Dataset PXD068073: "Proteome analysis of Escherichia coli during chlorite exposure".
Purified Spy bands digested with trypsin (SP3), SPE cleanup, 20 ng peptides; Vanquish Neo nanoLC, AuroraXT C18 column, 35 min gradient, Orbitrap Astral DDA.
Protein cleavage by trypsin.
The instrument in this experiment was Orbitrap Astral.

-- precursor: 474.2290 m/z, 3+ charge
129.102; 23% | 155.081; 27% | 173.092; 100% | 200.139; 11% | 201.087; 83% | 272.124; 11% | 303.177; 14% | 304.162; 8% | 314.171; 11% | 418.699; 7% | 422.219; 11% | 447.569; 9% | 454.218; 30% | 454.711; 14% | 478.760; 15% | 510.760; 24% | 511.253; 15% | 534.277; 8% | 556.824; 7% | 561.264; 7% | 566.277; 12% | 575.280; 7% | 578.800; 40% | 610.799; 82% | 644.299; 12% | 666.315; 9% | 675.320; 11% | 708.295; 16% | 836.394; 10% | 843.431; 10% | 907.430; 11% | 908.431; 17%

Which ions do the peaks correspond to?
173.092 → a2
200.139 → internal-AK
201.087 → b2
272.124 → b3
303.177 → y2
314.171 → internal-AQ(+0.98)I
418.699 → y6²⁺
422.219 → y7-CH4SO²⁺
454.218 → y7²⁺
478.760 → y8-CH4SO²⁺
510.760 → y8²⁺
561.264 → y4
566.277 → y9-H2O²⁺
575.280 → y9²⁺
578.800 → y10-CH4SO²⁺
610.799 → y10²⁺
644.299 → y5-CH4SO
666.315 → y11-H2O²⁺
675.320 → y11²⁺
708.295 → y5
836.394 → y6
843.431 → y7-CH4SO
907.430 → y7

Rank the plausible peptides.
  AEAQ(+0.98)IAKM(+15.99)EEQR	98%

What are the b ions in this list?
b2 and b3.

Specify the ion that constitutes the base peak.
m/z 173.092 corresponds to a2, i.e. the first 2 residues (AE), charge 1+, minus CO.

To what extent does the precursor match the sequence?
-0.9 ppm, based on a calculated m/z of 474.2294.

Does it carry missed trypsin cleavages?
1 found, after K7.